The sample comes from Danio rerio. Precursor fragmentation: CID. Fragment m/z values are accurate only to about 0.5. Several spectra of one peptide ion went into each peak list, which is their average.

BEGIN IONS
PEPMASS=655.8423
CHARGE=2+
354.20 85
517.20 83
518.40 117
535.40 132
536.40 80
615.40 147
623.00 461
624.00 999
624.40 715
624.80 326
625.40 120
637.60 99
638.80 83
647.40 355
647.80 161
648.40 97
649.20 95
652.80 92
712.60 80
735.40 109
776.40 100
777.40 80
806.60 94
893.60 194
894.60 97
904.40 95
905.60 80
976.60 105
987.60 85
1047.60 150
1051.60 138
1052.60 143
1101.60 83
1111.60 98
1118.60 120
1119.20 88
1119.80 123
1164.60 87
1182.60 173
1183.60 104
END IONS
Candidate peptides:
1. KAAM(ox)SAAEQFIK, 99%
PTMs: oxidation on M4
Calculated monoisotopic mass: 1309.6700 Da
Backbone bonds with an ion: 9 of 11
Assigned peaks: y4-NH3 at 518.40 | y4 at 535.40 | y6 at 735.40 | b8 at 776.40 | y7 at 806.60 | y8 at 893.60 | y8 13C at 894.60 | b9 at 904.40 | b10 at 1051.60 | y10 at 1111.60 | b11 at 1164.60 | y11 at 1182.60 | y11 13C at 1183.60